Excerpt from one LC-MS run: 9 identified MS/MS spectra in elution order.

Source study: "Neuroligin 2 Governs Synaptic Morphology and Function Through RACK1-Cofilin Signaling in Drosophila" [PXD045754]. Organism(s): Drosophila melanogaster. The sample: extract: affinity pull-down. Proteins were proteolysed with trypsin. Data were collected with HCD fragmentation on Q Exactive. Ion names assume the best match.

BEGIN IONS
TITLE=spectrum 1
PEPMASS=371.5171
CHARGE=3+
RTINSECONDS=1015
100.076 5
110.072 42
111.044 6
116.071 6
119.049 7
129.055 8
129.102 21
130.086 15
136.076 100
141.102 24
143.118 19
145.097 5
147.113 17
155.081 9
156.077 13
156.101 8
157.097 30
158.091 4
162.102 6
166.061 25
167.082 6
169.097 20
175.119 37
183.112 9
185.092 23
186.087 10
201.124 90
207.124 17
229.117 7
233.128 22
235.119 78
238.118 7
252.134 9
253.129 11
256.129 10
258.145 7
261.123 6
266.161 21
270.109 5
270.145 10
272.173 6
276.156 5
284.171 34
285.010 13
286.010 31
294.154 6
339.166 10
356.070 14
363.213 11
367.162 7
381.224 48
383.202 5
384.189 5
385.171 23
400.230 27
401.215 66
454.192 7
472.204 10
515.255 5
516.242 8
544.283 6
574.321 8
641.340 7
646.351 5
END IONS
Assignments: 110.072: Imm-H | 129.102: y1-H2O | 130.086: y1-NH3 | 136.076: Imm-Y | 147.113: y1 | 157.097: a2 | 167.082: b2-H2O | 185.092: b2 | 238.118: b3-H2O | 252.134: int(PAT-H2O) | 256.129: b3 | 266.161: y2-H2O | 270.145: int(PAT) | 284.171: y2 | 339.166: b4-H2O | 363.213: y3-H2O | 381.224: y3 | 385.171: int(PATD) | 454.192: b5-H2O | 472.204: b5 | 544.283: y4 | 641.340: y5
Top hit: SPATDPYPHK (firm, 99%)
Modified residues: none | Monoisotopic mass: 1111.5298 Da | Precursor mass error: -0.3 ppm

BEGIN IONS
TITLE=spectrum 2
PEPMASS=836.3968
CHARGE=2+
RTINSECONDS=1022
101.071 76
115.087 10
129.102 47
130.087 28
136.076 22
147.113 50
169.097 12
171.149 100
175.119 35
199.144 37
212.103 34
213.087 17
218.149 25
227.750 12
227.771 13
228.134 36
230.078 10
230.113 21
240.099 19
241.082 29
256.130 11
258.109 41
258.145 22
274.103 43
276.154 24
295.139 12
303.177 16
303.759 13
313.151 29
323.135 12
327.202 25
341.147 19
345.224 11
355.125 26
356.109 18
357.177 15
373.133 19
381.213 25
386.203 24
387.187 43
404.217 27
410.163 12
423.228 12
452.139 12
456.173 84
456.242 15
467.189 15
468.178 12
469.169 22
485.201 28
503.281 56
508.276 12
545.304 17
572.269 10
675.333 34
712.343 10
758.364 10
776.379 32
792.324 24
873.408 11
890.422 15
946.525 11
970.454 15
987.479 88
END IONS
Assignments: 101.071: Imm-Q | 129.102: y1-H2O | 130.087: y1-NH3 | 147.113: y1 | 171.149: a2 | 199.144: b2 | 258.145: y2-H2O | 274.103: int(TGD) | 276.154: y2 | 295.139: int(PNT-H2O) | 313.151: int(PNT) | 327.202: b3 | 355.125: int(QED-H2O) | 357.177: int(VQE) | 373.133: int(QED) | 386.203: y3-H2O | 387.187: y3-NH3 | 404.217: y3 | 456.173: int(EDNP) | 456.242: b4 | 485.201: int(PNTGD) | 503.281: y4 | 675.333: y6 | 758.364: y7-H2O | 776.379: y7 | 873.408: y8-NH3 | 890.422: y8 | 970.454: y9-NH3 | 987.479: y9
Top hit: VVQEDNPNTGDVQEK (firm, 99%)
Modified residues: none | Monoisotopic mass: 1670.7748 Da | Precursor mass error: +2.6 ppm

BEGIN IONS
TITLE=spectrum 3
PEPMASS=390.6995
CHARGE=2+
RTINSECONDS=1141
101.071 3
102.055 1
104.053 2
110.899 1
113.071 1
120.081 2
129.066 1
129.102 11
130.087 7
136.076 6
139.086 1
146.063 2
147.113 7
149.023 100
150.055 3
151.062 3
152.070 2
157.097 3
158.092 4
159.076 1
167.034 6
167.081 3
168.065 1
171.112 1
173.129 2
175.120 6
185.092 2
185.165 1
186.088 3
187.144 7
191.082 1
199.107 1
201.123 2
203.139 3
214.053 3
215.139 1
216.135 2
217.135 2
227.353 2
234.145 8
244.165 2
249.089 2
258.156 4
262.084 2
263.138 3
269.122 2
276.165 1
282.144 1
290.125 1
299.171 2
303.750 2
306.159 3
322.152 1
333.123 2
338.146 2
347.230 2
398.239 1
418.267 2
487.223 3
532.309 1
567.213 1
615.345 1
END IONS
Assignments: 104.053: Imm-M | 129.102: y1-H2O | 130.087: y1-NH3 | 147.113: y1 | 185.092: b2-CH4SO | 201.123: y4-NH3++ | 216.135: y2-H2O | 234.145: y2 | 249.089: b2 | 347.230: y3 | 418.267: y4 | 532.309: y5 | 615.345: y6-CH4SO
Top hit: TM[Oxidation]NALSK (good, 90%)
Modified residues: oxidation on M2 | Monoisotopic mass: 779.3847 Da | Precursor mass error: -0.4 ppm

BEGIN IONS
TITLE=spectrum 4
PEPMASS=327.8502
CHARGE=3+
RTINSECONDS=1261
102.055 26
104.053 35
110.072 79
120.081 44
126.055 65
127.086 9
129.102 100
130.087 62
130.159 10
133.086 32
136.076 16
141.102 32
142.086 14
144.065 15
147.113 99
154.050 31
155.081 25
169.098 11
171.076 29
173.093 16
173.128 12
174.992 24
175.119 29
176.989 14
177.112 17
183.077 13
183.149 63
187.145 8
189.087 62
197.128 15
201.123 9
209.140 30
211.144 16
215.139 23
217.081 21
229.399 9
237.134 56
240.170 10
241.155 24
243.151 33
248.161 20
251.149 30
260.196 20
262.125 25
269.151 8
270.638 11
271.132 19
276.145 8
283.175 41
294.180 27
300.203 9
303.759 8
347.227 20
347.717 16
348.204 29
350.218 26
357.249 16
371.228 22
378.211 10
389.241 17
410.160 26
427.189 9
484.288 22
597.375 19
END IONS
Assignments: 102.055: Imm-E | 110.072: Imm-H | 129.102: y1-H2O | 130.087: y1-NH3 | 147.113: y1 | 189.087: a2 | 217.081: b2 | 248.161: y2 | 347.227: y3 | 347.717: y6++ | 348.204: int(PLH) | 350.218: int(LHV) | 484.288: y4 | 597.375: y5
Top hit: SEAPLHVTK (firm, 99%)
Modified residues: none | Monoisotopic mass: 980.5291 Da | Precursor mass error: -0.3 ppm

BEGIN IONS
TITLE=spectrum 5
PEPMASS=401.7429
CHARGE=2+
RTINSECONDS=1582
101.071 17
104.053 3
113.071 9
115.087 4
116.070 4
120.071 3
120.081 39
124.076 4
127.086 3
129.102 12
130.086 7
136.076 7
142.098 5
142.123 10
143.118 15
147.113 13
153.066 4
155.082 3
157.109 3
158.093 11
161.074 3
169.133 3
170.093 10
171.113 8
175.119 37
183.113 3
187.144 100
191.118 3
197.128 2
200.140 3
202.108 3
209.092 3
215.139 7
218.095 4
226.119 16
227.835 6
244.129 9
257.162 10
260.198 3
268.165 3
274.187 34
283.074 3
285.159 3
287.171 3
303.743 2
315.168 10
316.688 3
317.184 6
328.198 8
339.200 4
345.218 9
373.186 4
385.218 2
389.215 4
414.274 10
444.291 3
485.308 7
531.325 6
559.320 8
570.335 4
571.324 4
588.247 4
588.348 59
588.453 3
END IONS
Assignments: 143.118: int(IG-CO) | 157.109: y1-H2O | 158.093: y1-NH3 | 171.113: int(IG) | 175.119: y1 | 187.144: a2 | 197.128: b2-H2O | 215.139: b2 | 226.119: int(GSV-H2O) | 244.129: int(GSV) | 257.162: y2-NH3 | 274.187: y2 | 315.168: int(GSVA) | 328.198: y3-NH3 | 444.291: y4 | 531.325: y5 | 570.335: y6-H2O | 571.324: y6-NH3 | 588.348: y6
Top hit: TIGSVAVR (firm, 99%)
Modified residues: none | Monoisotopic mass: 801.4709 Da | Precursor mass error: +0.5 ppm

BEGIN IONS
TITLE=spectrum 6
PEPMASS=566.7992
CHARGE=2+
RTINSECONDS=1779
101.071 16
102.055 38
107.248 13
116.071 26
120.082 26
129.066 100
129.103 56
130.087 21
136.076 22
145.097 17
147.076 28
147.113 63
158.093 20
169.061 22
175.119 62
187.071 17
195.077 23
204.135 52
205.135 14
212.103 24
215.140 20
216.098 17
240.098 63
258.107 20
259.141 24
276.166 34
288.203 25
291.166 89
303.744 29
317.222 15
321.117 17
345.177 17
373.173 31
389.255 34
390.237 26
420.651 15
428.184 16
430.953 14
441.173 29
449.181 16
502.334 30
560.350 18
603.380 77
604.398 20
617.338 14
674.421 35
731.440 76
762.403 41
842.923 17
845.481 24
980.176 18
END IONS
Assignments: 102.055: a1 | 158.093: y1-NH3 | 169.061: b2-H2O | 175.119: y1 | 187.071: b2 | 259.141: y2-NH3 | 276.166: y2 | 389.255: y3 | 441.173: b5-H2O | 502.334: y4 | 603.380: y5 | 674.421: y6 | 731.440: y7 | 845.481: y8
Top hit: EGTNGATLITR (firm, 99%)
Modified residues: none | Monoisotopic mass: 1131.5884 Da | Precursor mass error: -4.0 ppm

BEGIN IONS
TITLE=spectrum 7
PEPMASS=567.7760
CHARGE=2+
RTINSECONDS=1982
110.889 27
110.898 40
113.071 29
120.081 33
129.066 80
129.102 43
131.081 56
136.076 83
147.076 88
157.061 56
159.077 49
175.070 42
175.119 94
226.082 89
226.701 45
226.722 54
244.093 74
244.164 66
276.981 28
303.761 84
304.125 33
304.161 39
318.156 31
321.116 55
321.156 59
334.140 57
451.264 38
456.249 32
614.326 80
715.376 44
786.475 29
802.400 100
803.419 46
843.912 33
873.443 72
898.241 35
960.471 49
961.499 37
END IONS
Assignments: 131.081: int(SA-CO) | 136.076: Imm-Y | 147.076: a2 | 157.061: b2-H2O | 159.077: int(SA) | 175.070: b2 | 175.119: y1 | 244.093: b3-H2O | 321.156: y2-NH3 | 451.264: y3 | 614.326: y4 | 715.376: y5 | 802.400: y6 | 873.443: y7 | 960.471: y8
Top hit: SSSASTYLYR (firm, 99%)
Modified residues: none | Monoisotopic mass: 1133.5353 Da | Precursor mass error: +1.9 ppm

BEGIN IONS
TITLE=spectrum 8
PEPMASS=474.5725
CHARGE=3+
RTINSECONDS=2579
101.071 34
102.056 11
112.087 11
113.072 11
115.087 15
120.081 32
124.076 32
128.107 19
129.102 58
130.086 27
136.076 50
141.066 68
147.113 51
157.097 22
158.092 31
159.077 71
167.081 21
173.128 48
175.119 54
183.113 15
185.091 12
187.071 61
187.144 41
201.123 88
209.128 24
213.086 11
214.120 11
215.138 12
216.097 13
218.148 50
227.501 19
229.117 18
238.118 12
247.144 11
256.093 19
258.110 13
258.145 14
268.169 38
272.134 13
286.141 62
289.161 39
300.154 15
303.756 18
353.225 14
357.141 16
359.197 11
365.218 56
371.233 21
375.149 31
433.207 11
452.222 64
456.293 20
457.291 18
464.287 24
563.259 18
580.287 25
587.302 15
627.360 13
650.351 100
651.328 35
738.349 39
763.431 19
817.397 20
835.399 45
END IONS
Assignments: 101.071: Imm-Q | 112.087: Imm-R-NH3 | 136.076: Imm-Y | 158.092: y1-NH3 | 173.128: a2 | 175.119: y1 | 183.113: b2-H2O | 201.123: b2 | 258.145: b3 | 272.134: y3-NH3 | 289.161: y3 | 359.197: b4 | 375.149: int(TGTD) | 452.222: y4 | 563.259: y5-NH3 | 580.287: y5 | 587.302: b6 | 651.328: y6 | 738.349: y7 | 817.397: y8-H2O | 835.399: y8
Top hit: VTGTDIPSAQYGGR (firm, 99%)
Modified residues: none | Monoisotopic mass: 1420.6947 Da | Precursor mass error: +0.7 ppm
Probably mixed in: ADIGEVFAK [z=2] - 147.113: y1 | 187.071: b2 | 218.148: y2 | 300.154: b3 | 365.218: y3 | 464.287: y4 | 650.351: y6 | 763.431: y7

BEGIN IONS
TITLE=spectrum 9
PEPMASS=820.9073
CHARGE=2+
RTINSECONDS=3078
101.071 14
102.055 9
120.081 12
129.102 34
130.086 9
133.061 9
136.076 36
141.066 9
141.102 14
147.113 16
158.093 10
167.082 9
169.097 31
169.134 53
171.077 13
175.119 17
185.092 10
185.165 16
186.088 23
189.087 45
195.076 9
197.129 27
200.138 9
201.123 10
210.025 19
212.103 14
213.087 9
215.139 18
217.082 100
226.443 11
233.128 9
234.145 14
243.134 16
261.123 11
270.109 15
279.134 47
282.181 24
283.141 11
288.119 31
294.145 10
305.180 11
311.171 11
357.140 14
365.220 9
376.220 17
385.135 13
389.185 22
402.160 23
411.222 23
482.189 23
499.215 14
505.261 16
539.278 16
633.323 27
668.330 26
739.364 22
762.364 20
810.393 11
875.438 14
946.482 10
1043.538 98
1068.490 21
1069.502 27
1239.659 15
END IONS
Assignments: 102.055: Imm-E | 129.102: y1-H2O | 130.086: y1-NH3 | 141.102: int(PA-CO) | 147.113: y1 | 158.093: int(AN-CO) | 169.097: int(PA) | 169.134: int(PV-CO) | 186.088: int(AN) | 189.087: a2 | 197.129: int(PV) | 212.103: int(NP) | 215.139: int(LE-CO) | 217.082: b2 | 234.145: y2 | 243.134: int(LE) | 270.109: b3-H2O | 282.181: int(PAL) | 283.141: int(ANP) | 288.119: b3 | 305.180: y3 | 311.171: int(NPV) | 365.220: int(PVPA) | 376.220: y4 | 385.135: b4-NH3 | 402.160: b4 | 411.222: int(PALE) | 482.189: b5-NH3 | 499.215: b5 | 505.261: y5 | 633.323: y7 | 762.364: y8 | 946.482: y10 | 1043.538: y11 | 1239.659: y13
Top hit: SEANPVPALEGAEAASK (firm, 99%)
Modified residues: none | Monoisotopic mass: 1639.8053 Da | Precursor mass error: -3.2 ppm